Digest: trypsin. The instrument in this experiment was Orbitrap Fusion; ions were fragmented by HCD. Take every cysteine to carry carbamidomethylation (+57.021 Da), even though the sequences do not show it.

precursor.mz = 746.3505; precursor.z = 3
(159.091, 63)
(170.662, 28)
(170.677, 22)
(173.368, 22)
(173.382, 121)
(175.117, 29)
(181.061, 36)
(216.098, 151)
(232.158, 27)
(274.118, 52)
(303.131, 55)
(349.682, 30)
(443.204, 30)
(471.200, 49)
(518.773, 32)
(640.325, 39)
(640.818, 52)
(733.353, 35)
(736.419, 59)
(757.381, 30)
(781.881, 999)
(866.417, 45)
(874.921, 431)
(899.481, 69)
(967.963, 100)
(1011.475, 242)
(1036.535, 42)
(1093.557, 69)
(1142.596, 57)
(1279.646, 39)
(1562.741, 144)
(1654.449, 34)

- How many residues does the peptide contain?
  Residue count: 18.

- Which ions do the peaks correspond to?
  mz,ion
159.091,Imm-W
175.117,y_1
216.098,b_2
274.118,internal SW
303.131,b_3
471.200,b_4-H2O
518.773,y_8++
640.325,y_10++
733.353,y_12++
736.419,y_6
781.881,y_13++
866.417,y_14-NH3++
874.921,y_14++
899.481,y_7
967.963,y_15++
1011.475,y_16++
1036.535,y_8
1093.557,y_9
1279.646,y_10
1562.741,y_13

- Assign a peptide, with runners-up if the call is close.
  SQSWWPADWGHYGPFFIR
Reliability: 0.99
Competing matches: none

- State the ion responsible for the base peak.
  m/z 781.881 is identified as y_13++, representing the last 13 residues (PADWGHYGPFFIR), charge 2+.

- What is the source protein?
  Catalase-peroxidase (katG, A0A0D8FQQ1), residues 76 to 93.

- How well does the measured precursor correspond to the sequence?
  Computed m/z 746.3499, giving +0.8 ppm error.